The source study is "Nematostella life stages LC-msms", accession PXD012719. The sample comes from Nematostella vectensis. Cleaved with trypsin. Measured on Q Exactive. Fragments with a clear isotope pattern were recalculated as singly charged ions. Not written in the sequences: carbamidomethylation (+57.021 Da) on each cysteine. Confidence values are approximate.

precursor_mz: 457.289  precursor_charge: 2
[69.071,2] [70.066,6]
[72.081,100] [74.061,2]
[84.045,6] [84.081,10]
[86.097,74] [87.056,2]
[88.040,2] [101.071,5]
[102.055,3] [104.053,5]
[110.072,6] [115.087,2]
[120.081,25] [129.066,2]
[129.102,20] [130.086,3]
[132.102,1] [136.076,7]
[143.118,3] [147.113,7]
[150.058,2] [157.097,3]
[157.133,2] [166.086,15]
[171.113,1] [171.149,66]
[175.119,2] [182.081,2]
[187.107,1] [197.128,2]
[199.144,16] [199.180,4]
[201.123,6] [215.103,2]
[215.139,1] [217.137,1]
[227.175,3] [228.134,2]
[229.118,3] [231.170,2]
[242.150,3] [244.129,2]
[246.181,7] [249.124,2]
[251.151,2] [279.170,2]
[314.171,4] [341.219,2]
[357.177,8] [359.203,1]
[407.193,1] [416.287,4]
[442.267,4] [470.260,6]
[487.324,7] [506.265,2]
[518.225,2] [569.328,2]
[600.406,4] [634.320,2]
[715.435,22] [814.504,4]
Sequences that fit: {"VVDIAGLVK": "confident"}
Modified residues: none; Molecular formula: C42H76N10O12; Monoisotopic mass: 912.5644 Da; Share of listed intensity explained: 74%; Bond coverage: 7 of 8; Protein: Obg-like ATPase 1 (NEMVEDRAFT_v1g164749, A7S018); Protein positions: 83-91; Organism: Nematostella vectensis; Observed mass: 912.563 Da; Termini: one end was not made by the enzyme
Assigned peaks: 72.081 (imm(V)), 84.081 (imm(K-17)), 86.097 (imm(L/I)), 88.040 (imm(D)), 101.071 (int(AG-28)), 129.066 (int(AG)), 129.102 (y1-18), 130.086 (y1-17), 143.118 (int(GL-28)), 147.113 (y1), 171.113 (int(GL)), 171.149 (a2), 187.107 (int(VD-28)), 199.144 (b2), 201.123 (int(DI-28)), 215.103 (int(VD)), 229.118 (int(DI)), 242.150 (int(IAG)), 246.181 (y2), 314.171 (b3), 341.219 (int(AGLV)), 357.177 (int(DIAG)), 416.287 (y4), 487.324 (y5), 600.406 (y6), 715.435 (y7), 814.504 (y8)